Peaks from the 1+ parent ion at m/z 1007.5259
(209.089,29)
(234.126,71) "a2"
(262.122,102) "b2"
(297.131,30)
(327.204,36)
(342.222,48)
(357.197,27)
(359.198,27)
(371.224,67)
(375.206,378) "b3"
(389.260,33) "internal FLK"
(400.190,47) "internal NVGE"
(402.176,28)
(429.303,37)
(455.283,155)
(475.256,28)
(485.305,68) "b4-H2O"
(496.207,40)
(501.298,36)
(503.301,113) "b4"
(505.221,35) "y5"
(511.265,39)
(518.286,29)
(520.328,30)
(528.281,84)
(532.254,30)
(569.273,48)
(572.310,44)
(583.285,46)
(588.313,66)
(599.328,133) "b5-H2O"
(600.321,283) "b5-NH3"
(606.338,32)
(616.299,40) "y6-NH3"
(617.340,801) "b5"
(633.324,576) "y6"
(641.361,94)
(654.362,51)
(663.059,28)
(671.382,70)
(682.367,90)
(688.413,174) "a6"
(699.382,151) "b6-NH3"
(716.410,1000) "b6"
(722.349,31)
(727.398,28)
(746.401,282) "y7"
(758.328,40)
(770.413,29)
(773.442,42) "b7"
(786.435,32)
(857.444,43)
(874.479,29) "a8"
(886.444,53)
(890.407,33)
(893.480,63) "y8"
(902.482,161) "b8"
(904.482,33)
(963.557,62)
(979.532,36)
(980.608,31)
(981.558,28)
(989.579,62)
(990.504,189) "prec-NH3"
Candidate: NFLKNVGES (firm, 99%)
Explained intensity: 71%
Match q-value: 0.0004
Species: Homo sapiens

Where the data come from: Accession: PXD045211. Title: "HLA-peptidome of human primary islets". Source organism: Homo sapiens. The sample: material: pancreatic islets; clinical group: non-diabetic donor; treatment: none (untreated); extract: HLA class I-bound peptides (W6/32 immunoprecipitation). The peptides under study were measured in the absence of a protease digestion step. The data come from timsTOF SCP.